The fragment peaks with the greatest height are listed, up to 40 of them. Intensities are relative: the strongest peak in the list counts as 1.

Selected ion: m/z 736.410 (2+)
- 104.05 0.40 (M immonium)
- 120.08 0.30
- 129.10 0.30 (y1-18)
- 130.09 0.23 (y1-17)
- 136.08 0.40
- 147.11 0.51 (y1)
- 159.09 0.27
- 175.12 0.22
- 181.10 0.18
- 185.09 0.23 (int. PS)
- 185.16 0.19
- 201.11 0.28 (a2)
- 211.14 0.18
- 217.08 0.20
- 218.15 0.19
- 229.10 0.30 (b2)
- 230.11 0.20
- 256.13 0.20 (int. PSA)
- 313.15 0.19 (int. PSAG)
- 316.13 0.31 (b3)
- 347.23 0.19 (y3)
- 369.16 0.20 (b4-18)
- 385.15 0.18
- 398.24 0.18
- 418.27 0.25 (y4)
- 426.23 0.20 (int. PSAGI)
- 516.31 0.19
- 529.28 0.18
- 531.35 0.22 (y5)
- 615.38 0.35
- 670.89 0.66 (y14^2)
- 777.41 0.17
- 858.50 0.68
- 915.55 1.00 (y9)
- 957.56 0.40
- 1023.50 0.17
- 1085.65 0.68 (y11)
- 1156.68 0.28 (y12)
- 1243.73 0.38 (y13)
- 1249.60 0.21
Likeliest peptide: MPSAGIGDLVLATVK
Assignment confidence: 99%
Alternative assignments: none in contention
Modifications: none
Elemental formula: C65H114N16O20S
Monoisotopic mass: 1470.8116 Da
Matched intensity: 58%
Bond coverage: 9 of 14
Residues the ladder does not order: G5-I6, G7-V10, T13-V14

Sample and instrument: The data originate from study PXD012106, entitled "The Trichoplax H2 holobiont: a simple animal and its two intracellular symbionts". Organism: Trichoplax sp. H2. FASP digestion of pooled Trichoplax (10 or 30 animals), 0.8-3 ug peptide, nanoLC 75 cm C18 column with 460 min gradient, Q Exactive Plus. Recorded for this sample: material: whole animals. Proteins were digested with trypsin. Fragmentation by HCD.